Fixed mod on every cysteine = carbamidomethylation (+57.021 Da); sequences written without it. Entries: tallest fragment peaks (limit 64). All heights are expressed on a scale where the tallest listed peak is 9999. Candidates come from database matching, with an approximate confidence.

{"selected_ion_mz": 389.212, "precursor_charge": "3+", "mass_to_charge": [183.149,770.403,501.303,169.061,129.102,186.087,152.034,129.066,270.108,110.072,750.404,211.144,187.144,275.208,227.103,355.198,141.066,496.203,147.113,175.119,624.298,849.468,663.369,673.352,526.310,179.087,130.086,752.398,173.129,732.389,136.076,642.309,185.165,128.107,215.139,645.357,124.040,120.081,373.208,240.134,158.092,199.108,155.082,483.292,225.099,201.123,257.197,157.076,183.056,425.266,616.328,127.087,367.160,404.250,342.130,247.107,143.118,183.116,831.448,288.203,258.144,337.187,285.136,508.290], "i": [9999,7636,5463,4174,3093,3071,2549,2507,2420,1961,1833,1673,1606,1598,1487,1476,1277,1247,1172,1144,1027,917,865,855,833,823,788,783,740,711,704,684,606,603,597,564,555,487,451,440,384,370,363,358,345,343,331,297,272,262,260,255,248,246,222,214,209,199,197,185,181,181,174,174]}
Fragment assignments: 129.102: y1-H2O; 130.086: y1-NH3; 147.113: y1; 158.092: a2; 169.061: b2-NH3; 186.087: b2; 257.197: y2-H2O; 270.108: int. PGD; 275.208: y2; 337.187: int. PEK-H2O; 342.130: int. DPE; 355.198: int. PEK; 367.160: int. PGDP; 404.250: y3; 483.292: y4-H2O; 496.203: int. PGDPE; 501.303: y4; 616.328: y5; 624.298: int. PGDPEK; 673.352: y6; 752.398: y7-H2O; 770.403: y7
Peptide: GQPIPGDPEKK
Reliability: 0.99
Alternative assignments: none found
Modified residues: none | Share of listed intensity explained: 48% | Backbone bonds with an ion: 8 of 10 | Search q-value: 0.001

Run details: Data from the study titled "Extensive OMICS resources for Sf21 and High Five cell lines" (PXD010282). Species in the dataset: Spodoptera frugiperda and Trichoplusia ni. Sample conditions: strain: Sf21; material: cells; extract: tryptic peptides, high pH reversed-phase prefractionated; method: MaxQuant Andromeda peak list, HCD FTMS. Digest: trypsin. Where isotope peaks gave a fragment's charge, it was converted to its singly charged m/z.